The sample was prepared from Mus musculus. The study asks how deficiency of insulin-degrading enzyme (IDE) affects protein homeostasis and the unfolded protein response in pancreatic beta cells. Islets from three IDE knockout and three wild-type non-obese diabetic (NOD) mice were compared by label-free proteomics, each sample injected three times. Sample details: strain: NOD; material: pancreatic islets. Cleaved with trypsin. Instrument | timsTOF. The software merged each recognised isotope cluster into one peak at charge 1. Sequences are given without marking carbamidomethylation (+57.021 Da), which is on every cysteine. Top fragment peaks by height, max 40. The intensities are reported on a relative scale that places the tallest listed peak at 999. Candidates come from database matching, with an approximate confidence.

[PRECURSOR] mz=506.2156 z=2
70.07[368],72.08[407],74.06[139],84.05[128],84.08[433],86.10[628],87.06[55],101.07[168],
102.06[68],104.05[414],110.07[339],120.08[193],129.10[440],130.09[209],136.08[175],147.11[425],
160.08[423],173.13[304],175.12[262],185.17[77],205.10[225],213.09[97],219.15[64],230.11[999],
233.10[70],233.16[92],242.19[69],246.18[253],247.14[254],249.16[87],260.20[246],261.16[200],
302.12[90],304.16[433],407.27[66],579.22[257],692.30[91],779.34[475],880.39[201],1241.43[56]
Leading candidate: MTSICDER (secure, 99%)
Modified residues: only the fixed ones
Calculated monoisotopic mass: 1010.4161 Da
Share of listed intensity explained: 35%
Cleavages seen: 6 of 7
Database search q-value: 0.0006
Species: Mus musculus
Observed mass: 1010.417 Da
Residues whose order the peaks leave open: C5-D6
Peak labels:
mz,ion
74.06,immonium T
84.05,immonium E-H2O
86.10,immonium L/I
102.06,immonium E
104.05,immonium M
175.12,y1
205.10,a2
233.10,b2
302.12,b3-H2O
304.16,y2
579.22,y4
692.30,y5
779.34,y6
880.39,y7